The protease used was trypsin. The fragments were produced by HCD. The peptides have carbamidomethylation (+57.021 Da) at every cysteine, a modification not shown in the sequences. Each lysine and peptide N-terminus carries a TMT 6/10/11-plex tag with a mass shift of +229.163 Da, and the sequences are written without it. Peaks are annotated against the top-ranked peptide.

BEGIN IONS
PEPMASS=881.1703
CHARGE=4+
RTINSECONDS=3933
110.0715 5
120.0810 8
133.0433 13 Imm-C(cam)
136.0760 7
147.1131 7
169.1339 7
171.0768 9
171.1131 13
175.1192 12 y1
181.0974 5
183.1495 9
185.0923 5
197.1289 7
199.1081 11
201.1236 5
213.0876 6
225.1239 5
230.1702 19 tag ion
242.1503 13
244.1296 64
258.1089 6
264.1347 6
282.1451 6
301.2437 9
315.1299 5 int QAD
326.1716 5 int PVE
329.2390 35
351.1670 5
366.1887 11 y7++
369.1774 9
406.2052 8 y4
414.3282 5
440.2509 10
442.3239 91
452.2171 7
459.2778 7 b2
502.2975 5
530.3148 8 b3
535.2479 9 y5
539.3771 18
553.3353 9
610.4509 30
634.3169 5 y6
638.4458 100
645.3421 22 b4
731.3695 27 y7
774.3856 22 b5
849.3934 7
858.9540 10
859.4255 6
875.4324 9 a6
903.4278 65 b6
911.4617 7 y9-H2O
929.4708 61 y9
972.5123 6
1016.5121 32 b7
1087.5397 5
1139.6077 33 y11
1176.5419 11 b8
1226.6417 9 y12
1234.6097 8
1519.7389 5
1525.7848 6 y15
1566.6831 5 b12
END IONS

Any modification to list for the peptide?
The answer is no.

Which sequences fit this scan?
TQADEEICSTSDLETSPTTSPIPTPVESGSR - confident, 99%

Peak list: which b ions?
b2, b3, b4, b5, b6, b7, b8 and b12.

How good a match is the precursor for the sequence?
Calculated m/z: 881.1714; error: -1.3 ppm.

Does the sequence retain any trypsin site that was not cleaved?
No, none.